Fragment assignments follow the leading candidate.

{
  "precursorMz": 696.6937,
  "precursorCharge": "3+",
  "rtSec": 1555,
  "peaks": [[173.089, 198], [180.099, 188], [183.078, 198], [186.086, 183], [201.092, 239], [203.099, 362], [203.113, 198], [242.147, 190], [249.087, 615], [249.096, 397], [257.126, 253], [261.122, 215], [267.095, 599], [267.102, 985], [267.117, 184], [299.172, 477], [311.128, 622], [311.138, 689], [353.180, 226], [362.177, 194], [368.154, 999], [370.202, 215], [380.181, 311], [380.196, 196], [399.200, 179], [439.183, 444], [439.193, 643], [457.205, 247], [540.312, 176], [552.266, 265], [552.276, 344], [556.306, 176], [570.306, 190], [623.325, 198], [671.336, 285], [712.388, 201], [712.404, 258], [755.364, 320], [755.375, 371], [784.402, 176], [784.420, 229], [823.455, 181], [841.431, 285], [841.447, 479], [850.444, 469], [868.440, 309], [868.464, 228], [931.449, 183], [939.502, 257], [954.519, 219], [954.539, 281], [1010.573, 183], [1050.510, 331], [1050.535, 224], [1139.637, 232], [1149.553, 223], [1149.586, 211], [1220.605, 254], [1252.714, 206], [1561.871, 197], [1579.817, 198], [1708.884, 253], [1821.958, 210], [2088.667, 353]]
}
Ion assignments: 173.09 is a2 | 183.08 is b2-H2O | 186.09 is int(QG) | 242.15 is int(GAL) | 249.09 is y2-H2O | 257.13 is int(AQG) | 267.10 is y2 | 299.17 is int(LAN) | 311.14 is b3-H2O | 362.18 is y3-H2O | 368.15 is b4-H2O | 380.18 is y3 | 439.19 is b5-H2O | 457.21 is b5 | 552.28 is b6-H2O | 623.33 is b7-H2O | 755.36 is b8 | 850.44 is b9-H2O | 868.46 is b9 | 939.50 is b10 | 1050.51 is y9 | 1149.59 is y10 | 1220.61 is y11 | 1579.82 is b16 | 1708.88 is b17 | 1821.96 is b18
Rank 1: EAQGALANIAVDKANLEIM[Oxidation]T, very likely
Mods: oxidation on M19
Calculated mass: 2087.0569 Da
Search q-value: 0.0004
Protein: HLA class II histocompatibility antigen, DR alpha chain (HLA-DRA, P01903)
Residues: 80-99
Species: Homo sapiens
Order not fixed by the main ion series: E1-A5, L6-N8, D12-L16, M19-T20

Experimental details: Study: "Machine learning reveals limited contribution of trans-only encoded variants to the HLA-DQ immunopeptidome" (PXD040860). Sampled organism(s): Homo sapiens. Take into account that no protease digestion was applied to these peptides. Instrument of acquisition: TripleTOF 5600.